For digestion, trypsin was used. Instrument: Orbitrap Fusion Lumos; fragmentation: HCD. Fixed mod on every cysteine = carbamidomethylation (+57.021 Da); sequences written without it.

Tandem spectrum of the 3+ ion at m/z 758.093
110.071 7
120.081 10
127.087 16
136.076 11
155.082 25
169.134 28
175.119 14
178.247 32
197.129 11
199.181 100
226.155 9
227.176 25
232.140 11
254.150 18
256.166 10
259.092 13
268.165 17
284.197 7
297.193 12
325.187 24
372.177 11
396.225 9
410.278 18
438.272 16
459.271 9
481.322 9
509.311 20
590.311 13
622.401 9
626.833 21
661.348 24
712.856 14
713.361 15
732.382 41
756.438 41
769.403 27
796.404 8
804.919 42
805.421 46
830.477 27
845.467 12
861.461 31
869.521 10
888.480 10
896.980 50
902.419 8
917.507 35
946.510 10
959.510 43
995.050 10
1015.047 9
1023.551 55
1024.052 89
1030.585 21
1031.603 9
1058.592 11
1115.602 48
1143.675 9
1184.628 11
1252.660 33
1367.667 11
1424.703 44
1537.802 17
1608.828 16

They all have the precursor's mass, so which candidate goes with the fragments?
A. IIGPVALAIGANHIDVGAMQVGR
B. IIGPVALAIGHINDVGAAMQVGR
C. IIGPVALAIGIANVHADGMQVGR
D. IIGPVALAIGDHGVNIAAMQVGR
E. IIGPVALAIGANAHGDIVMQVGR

IIGPVALAIGDHGVNIAAMQVGR, option D.

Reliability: 0.99
Ion assignments: y1 = 175.119 | y2 = 232.140 | y4 = 459.271 | y5 = 590.311 | y6 = 661.348 | y7 = 732.382 | y8 = 845.467 | y9 = 959.510 | y11 = 1115.602 | y12 = 1252.660 | y12^2 = 626.833 | y14 = 1424.703 | y14^2 = 712.856 | y15 = 1537.802 | y15^2 = 769.403 | y16 = 1608.828 | y16^2 = 804.919 | y17^2 = 861.461 | y18^2 = 896.980 | y19^2 = 946.510 | y21^2 = 1023.551 | b2 = 227.176 | b3 = 284.197 | y16-NH3^2 = 796.404 | y21-NH3^2 = 1015.047 | a2 = 199.181 | int(GP-CO) = 127.087 | int(GP) = 155.082 | int(PV-CO) = 169.134 | int(PV) = 197.129 | int(GPV) = 254.150 | int(ALA) = 256.166 | int(IGP) = 268.165 | int(GPVA) = 325.187 | imm H = 110.071 | y14^2 iso1 = 713.361 | y16^2 iso1 = 805.421 | y21^2 iso1 = 1024.052